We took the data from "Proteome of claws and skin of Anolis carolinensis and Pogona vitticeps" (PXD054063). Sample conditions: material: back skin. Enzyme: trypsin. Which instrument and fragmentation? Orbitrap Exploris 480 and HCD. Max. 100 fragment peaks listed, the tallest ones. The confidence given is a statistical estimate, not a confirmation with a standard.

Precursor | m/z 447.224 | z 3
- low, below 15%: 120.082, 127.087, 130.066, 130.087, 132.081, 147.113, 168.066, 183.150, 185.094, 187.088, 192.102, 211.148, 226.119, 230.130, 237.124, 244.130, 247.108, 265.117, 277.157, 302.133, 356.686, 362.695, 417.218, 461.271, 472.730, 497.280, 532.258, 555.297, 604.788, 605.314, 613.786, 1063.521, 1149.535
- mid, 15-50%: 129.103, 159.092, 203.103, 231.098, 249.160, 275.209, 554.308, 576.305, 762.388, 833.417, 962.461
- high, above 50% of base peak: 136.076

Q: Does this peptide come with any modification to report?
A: The answer is no.

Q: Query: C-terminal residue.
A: K, lysine.

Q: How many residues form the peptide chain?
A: It has 11 residues.

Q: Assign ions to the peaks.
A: 147.113 y(1) +K; 275.209 y(2) +K; 461.271 y(4) +AD; 576.305 y(5) +D; 762.388 y(6) +W; 833.417 y(7) +A; 417.218 y(7)++; 962.461 y(8) +E; 1063.521 y(9) +T; 532.258 y(9)++; 613.786 y(10)++ +Y; 277.157 b(2) +LY; 129.103 y(1)-H2O; 130.087 y(1)-NH3; 472.730 y(8)-H2O++; 604.788 y(10)-H2O++; 249.160 a(2); 203.103 int. TE-CO; 231.098 int. TE; 237.124 int. YT-CO; 244.130 int. DK; 247.108 int. YT-H2O; 265.117 int. YT; 136.076 imm. Y; 159.092 imm. W

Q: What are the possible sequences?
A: LYTEAWDADKK (99%)

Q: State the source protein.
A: Nebulin isoform X1 (NEB, A0ABM5F1Q5, Pogona vitticeps), residues 3690 to 3700.

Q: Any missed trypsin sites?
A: 1, on the C-terminal side of K10.

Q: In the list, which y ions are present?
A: y1, y2, y4, y5, y6, y7, y8, y9 and y10.

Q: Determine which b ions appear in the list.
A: b2.